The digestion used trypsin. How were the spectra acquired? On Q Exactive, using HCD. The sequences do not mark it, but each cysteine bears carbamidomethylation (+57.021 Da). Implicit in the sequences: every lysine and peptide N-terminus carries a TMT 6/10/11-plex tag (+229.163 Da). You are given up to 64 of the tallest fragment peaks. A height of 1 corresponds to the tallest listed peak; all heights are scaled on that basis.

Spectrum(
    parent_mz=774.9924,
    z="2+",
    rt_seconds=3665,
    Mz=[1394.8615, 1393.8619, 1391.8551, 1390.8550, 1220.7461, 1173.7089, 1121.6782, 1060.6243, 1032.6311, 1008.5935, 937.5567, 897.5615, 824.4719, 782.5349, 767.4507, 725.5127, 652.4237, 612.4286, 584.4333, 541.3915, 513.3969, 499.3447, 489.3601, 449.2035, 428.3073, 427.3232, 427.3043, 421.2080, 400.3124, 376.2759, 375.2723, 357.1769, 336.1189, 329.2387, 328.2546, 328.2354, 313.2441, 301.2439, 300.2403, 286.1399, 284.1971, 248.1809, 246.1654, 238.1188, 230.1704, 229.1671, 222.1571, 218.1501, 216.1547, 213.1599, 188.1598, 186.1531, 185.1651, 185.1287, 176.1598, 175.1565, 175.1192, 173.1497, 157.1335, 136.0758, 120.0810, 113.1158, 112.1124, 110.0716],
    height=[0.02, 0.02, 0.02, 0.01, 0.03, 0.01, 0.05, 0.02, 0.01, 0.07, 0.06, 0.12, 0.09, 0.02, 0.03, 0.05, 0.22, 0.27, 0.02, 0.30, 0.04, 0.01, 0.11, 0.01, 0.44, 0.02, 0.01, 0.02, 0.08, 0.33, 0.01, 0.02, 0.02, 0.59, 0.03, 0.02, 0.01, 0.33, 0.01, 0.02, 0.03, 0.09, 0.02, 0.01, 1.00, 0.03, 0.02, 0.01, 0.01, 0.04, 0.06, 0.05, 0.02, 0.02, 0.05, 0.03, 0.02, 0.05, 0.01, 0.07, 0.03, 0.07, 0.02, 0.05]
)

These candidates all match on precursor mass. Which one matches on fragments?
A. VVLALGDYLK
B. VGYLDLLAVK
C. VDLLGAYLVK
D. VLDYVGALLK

A
Compare the matched b and y ions: 18 for A, 4 for B, 4 for C and 6 for D.

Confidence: very strong
Peak assignments: 376.28 y1; 489.36 y2; 652.42 y3; 767.45 y4; 824.47 y5; 937.56 y6; 1008.59 y7; 1121.68 y8; 1220.75 y9; 329.24 b1; 428.31 b2; 541.39 b3; 612.43 b4; 725.51 b5; 782.53 b6; 897.56 b7; 1060.62 b8; 1173.71 b9; 301.24 a1; 400.31 a2; 513.40 a3; 584.43 a4; 1032.63 a8; 157.13 LA-CO internal; 185.13 LA internal; 185.17 VL-CO internal; 213.16 VL internal; 284.20 VLA internal; 286.14 LGD internal; 336.12 GDY internal; 357.18 ALGD internal; 449.20 LGDY internal; 136.08 imm Y; 230.17 cleaved tag